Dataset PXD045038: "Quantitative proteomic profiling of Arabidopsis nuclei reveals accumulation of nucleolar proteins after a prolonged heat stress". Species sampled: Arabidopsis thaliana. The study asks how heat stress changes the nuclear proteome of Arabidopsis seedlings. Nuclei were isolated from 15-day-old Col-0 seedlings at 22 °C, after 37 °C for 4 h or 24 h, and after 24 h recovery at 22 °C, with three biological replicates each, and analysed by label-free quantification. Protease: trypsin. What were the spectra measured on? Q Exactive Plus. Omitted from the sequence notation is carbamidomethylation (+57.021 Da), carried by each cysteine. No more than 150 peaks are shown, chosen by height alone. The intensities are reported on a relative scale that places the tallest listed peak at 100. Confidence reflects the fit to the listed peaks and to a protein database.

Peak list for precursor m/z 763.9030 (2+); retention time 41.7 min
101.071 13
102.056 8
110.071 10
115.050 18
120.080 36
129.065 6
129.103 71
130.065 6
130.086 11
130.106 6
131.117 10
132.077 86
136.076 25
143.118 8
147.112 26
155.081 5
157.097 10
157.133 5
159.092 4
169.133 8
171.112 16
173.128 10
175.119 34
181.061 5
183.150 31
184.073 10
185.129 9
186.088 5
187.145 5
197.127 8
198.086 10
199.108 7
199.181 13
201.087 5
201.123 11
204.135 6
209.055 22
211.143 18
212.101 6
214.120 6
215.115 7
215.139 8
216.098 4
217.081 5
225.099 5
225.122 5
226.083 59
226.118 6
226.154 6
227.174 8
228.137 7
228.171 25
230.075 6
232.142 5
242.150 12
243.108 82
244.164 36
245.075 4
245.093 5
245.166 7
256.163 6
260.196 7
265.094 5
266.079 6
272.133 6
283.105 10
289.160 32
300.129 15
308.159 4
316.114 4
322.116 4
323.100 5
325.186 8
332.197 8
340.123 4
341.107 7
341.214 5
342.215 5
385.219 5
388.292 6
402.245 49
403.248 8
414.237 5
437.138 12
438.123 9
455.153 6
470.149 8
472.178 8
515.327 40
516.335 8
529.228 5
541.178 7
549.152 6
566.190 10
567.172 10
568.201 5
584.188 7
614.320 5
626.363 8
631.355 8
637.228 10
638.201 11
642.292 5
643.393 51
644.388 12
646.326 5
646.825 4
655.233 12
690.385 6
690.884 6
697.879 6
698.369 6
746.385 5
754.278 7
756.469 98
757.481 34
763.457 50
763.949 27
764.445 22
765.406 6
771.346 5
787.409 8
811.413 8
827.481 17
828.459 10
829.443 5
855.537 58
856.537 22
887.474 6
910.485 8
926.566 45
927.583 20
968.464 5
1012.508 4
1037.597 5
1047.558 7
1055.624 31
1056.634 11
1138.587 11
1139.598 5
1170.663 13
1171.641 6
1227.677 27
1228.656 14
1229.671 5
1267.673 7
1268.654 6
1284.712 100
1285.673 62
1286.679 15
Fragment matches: y1 at 175.119; y2 at 289.160; y3 at 402.245; y4 at 515.327; y5 at 643.393; y6 at 756.469; y7 at 855.537; y8 at 926.566; y9 at 1055.624; y10 at 1170.663; y11 at 1227.677; y12 at 1284.712; b2 at 243.108; b3 at 300.129; b5 at 472.178; y3-NH3 at 385.219; y5-NH3 at 626.363; y9-H2O at 1037.597; y12-NH3 at 1267.673; y13-H2O²⁺ at 697.879; y13-NH3²⁺ at 698.369; b2-H2O at 225.099; b2-NH3 at 226.083; b3-NH3 at 283.105; b4-NH3 at 340.123; b5-NH3 at 455.153; b6-NH3 at 584.188; b7-NH3 at 655.233; a2 at 215.115; a3 at 272.133; int(GG) at 115.050; int(AV-CO) at 143.118; int(AV) at 171.112; int(QG) at 186.088; int(IL-CO) at 199.181; int(EA) at 201.087; int(DE-CO) at 217.081; int(IL) at 227.174; int(GGD) at 230.075; int(LQ) at 242.150; int(DE) at 245.075; int(DEA) at 316.114; imm. Q at 101.071; imm. E at 102.056; y3 M+1 at 403.248; y4 M+1 at 516.335; y7 M+1 at 856.537; y9 M+1 at 1056.634
Best candidate: NQGGDEAVLQILNR
Certainty: secure, 99%
Close rivals: none
Modified residues: none | Chemical formula: C63H107N21O23 | Calculated monoisotopic mass: 1525.7849 Da | Precursor error: +4.3 ppm | Bonds covered: 12 of 13 | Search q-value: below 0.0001 | Observed mass: 1525.791 Da | Order not fixed by the main ion series: N1-Q2